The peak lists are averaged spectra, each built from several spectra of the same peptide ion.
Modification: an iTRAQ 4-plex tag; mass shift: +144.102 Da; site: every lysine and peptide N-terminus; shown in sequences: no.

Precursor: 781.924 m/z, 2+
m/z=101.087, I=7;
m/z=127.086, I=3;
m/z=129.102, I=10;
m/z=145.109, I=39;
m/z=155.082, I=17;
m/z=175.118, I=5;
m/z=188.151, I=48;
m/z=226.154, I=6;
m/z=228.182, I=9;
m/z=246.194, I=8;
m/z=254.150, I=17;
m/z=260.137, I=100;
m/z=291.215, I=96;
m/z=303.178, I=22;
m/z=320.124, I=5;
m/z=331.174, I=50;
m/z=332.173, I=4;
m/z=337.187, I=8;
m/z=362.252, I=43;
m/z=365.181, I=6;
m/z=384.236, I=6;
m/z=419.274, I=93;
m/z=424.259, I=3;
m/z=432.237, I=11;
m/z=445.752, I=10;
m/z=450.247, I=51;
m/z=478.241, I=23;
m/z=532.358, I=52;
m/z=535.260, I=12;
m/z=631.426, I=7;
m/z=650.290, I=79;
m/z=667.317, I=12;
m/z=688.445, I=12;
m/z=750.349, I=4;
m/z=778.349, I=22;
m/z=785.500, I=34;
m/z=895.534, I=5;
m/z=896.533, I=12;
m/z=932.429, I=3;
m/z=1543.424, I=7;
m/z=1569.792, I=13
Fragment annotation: y1 +K 291.215, y2 +A 362.252, y3 +G 419.274, y4 +L 532.358, y5 +V 631.426, y6 +G 688.445, y7 +P 785.500, b1 +D 260.137, b2 +A 331.174, b3 +F 478.241, b4 +G 535.260, b5 +D 650.290, b6 +Q 778.349, b8 +PG 932.429, y8-NH3 896.533, a2 303.178, a3 450.247, a6 750.349, internal PG-CO 127.086, internal PG 155.082, internal PGV 254.150, internal FGD 320.124, internal PGVLG 424.259, whole tag 145.109, b2 iso1 332.173
Rank 1: DAFGDQPGVLGAK
Probability correct: 99%
PTMs: only the fixed ones
Molecular formula: C64[13C]6H111N17[15N]2O21
Monoisotopic mass: 1561.8344 Da
Intensity explained: 82%
Protein: RNA-binding protein CP33, chloroplastic (CP33, Q39061)
Position in protein: 237-249
Organism: Arabidopsis thaliana

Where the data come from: The sample analysed here came from Arabidopsis thaliana. MS/MS fragmentation: HCD.